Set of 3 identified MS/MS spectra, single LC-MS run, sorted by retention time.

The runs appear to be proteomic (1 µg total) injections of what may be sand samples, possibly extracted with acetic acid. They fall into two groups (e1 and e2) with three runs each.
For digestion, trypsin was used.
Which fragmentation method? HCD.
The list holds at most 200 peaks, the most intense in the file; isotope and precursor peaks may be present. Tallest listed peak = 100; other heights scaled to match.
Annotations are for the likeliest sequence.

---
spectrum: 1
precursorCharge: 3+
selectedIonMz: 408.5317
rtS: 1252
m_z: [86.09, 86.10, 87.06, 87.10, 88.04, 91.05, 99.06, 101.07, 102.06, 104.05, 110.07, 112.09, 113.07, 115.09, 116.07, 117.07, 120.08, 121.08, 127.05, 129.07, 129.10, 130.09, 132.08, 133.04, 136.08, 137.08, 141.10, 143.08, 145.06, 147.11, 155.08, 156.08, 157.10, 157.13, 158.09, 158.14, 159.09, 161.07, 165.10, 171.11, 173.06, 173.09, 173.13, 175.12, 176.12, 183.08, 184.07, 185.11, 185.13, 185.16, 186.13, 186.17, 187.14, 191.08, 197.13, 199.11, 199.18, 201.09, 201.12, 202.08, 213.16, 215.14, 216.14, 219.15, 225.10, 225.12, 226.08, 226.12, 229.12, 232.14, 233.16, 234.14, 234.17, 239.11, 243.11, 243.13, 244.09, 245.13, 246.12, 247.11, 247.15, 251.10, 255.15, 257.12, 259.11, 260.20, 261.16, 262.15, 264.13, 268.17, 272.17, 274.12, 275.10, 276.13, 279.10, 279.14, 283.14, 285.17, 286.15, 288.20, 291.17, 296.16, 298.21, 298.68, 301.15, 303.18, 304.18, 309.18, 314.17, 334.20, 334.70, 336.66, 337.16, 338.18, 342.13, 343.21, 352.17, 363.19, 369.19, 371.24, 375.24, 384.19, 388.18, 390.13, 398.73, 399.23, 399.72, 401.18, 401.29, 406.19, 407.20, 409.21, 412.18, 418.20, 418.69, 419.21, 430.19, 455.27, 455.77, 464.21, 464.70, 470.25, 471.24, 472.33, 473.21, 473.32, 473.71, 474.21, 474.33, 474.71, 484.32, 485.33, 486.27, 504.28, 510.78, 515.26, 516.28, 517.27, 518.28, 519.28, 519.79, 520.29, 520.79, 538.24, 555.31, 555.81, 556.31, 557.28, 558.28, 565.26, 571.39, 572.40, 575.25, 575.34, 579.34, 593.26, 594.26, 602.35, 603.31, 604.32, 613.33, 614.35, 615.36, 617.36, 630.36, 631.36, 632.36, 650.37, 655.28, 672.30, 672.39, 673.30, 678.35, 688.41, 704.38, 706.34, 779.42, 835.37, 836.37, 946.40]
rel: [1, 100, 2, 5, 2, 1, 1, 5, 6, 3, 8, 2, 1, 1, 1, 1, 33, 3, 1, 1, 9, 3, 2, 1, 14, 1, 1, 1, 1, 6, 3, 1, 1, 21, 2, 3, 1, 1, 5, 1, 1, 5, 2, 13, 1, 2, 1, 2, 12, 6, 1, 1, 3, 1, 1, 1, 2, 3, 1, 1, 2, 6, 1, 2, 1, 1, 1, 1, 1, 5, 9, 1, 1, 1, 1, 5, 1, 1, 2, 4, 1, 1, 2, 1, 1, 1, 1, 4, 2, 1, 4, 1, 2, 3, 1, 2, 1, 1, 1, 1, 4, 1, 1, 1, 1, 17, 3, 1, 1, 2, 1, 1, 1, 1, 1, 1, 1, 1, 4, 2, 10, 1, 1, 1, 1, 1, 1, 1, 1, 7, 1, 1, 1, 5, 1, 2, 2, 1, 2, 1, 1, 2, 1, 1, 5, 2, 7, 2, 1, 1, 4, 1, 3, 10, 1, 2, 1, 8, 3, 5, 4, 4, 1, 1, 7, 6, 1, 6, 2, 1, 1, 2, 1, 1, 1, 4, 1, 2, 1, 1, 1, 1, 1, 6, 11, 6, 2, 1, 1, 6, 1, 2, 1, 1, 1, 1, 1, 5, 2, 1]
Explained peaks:
175.12 y1 +R
232.14 y2 +G
185.11 y3^2 +H
470.25 y4 +T
557.28 y5 +S
279.14 y5^2
336.66 y6^2 +D
835.37 y7 +Y
261.16 b2 +LF
158.09 y1-NH3
352.17 y3-NH3
655.28 y6-NH3
946.40 y8-NH3
473.21 y8-H2O^2
473.71 y8-NH3^2
233.16 a2
239.11 TH internal
251.10 YD-CO internal
276.13 FQ internal
279.10 YD internal
86.10 imm L/I
88.04 imm D
101.07 imm Q
110.07 imm H
112.09 imm R-NH3
120.08 imm F
136.08 imm Y
87.10 imm L/I 13C
121.08 imm F 13C
137.08 imm Y 13C
176.12 y1 13C
234.17 a2 13C
337.16 y6^2 13C
474.21 y8-NH3^2 13C
474.71 y8-NH3^2 13C2
558.28 y5 13C
836.37 y7 13C
Best hit: LFQYDSTHGR, almost certain, 98%

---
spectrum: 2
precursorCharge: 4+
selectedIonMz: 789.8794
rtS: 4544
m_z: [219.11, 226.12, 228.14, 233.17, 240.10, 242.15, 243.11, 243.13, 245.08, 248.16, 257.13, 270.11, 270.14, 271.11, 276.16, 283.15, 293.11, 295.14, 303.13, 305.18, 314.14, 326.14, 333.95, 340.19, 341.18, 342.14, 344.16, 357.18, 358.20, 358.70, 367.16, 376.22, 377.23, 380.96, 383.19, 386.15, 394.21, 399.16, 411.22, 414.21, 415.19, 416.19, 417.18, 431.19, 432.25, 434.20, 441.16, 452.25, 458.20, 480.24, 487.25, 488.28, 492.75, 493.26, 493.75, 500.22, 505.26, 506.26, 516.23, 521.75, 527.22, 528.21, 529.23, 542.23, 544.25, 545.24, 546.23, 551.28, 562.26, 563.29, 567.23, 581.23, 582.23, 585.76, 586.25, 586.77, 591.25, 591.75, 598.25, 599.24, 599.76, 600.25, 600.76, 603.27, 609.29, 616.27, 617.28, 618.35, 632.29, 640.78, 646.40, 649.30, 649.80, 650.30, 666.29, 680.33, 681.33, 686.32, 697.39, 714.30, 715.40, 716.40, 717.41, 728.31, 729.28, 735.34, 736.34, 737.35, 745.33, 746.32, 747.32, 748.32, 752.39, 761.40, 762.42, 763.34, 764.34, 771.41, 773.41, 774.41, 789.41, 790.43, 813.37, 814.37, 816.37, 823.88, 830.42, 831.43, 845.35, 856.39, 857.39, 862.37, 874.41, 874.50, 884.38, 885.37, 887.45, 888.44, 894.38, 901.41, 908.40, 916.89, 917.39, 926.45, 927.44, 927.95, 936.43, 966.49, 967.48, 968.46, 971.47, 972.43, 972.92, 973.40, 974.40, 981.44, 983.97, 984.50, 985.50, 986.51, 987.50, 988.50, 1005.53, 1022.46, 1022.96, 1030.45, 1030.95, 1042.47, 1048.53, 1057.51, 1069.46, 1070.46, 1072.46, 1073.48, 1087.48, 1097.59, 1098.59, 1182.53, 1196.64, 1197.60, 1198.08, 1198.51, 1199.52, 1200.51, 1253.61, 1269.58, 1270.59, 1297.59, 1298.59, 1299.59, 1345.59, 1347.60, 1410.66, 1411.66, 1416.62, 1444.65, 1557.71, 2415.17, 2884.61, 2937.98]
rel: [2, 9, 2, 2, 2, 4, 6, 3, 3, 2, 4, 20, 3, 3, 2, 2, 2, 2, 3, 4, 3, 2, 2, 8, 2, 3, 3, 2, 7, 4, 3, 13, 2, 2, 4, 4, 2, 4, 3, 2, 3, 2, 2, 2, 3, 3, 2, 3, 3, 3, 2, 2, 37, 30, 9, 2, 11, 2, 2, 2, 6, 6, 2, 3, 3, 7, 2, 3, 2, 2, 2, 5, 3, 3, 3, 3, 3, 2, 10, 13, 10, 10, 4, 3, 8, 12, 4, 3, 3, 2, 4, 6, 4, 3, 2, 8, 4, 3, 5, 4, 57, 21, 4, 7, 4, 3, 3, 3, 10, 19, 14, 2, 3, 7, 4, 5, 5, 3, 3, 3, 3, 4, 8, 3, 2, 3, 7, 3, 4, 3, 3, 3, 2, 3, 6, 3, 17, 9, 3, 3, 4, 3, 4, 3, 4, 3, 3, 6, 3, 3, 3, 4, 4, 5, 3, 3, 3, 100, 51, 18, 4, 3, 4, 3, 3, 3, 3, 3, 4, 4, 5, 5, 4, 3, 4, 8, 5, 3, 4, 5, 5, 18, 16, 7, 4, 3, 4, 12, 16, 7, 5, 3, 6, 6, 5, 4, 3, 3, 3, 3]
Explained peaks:
248.16 y2 +TK
305.18 y3 +G
376.22 y4 +A
505.26 y5 +E
618.35 y6 +L
715.40 y7 +P
358.20 y7^2
830.42 y8 +D
887.45 y9 +G
984.50 y10 +P
492.75 y10^2
1097.59 y11 +L
303.13 b3 +SNT
417.18 b5 +GG
545.24 b6 +Q
616.27 b7 +A
763.34 b8 +F
916.89 b16^2
1030.45 b18^2 +QV
487.25 y5-H2O
697.39 y7-H2O
966.49 y10-H2O
967.48 y10-NH3
342.14 b4-H2O
399.16 b5-H2O
527.22 b6-H2O
528.21 b6-NH3
598.25 b7-H2O
599.24 b7-NH3
745.33 b8-H2O
746.32 b8-NH3
908.40 b16-NH3^2
735.34 a8
219.11 AF internal
226.12 PQ internal
228.14 QV internal
243.11 GGQ internal
243.13 LE internal
257.13 GQA internal
270.11 PGD internal
314.14 GGQA internal
340.19 PLE internal
344.16 TGGQ internal
367.16 PGDP internal
383.19 LPGD internal
386.15 PQC[+57.0215] internal
411.22 PLEA internal
480.24 PGDPL internal
567.23 DHWQ internal
609.29 PGDPLE internal
632.29 PQC[+57.0215]VF internal
747.32 PQC[+57.0215]VFD internal
271.11 PGD internal 13C
358.70 y7^2 13C
377.23 y4 13C
493.26 y10^2 13C
493.75 y10^2 13C2
506.26 y5 13C
716.40 y7 13C
717.41 y7 13C2
736.34 a8 13C
748.32 PQC[+57.0215]VFD internal 13C
764.34 b8 13C
831.43 y8 13C
888.44 y9 13C
917.39 b16^2 13C
985.50 y10 13C
986.51 y10 13C2
987.50 y10 13C3
1030.95 b18^2 13C
1098.59 y11 13C
Best hit: SNTGGQAFPQC[+57.0215]VFDHWQVLPGDPLEAGTK, almost certain, 99%

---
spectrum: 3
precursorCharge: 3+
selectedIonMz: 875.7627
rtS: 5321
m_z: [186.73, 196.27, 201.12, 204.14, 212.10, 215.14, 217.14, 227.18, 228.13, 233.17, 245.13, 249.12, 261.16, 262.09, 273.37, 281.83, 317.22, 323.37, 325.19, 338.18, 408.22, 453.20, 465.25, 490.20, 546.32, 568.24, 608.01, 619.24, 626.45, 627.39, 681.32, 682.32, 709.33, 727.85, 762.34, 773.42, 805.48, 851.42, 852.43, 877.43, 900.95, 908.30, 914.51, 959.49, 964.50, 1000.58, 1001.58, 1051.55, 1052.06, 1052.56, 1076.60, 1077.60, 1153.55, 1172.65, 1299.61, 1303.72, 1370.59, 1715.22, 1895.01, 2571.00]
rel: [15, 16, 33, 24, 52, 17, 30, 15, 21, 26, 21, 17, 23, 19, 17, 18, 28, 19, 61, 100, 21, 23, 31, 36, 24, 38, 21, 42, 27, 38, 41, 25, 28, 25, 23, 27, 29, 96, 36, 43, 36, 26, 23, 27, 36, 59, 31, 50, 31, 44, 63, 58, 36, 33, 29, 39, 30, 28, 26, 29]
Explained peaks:
204.14 y2 +GK
317.22 y3 +L
805.48 y7
1076.60 y10 +GDV
1303.72 y12 +NL
262.09 b2 +C[+57.0215]T
490.20 b4 +EV
619.24 b5 +E
908.30 b7 +C[+57.0215]E
1172.65 y11-NH3
914.51 y17-H2O^2
1077.60 y10 13C
Best hit: C[+57.0215]TEVEC[+57.0215]EVNSLNLGDVFILDLGK via the M+1 peak, highly likely, 90%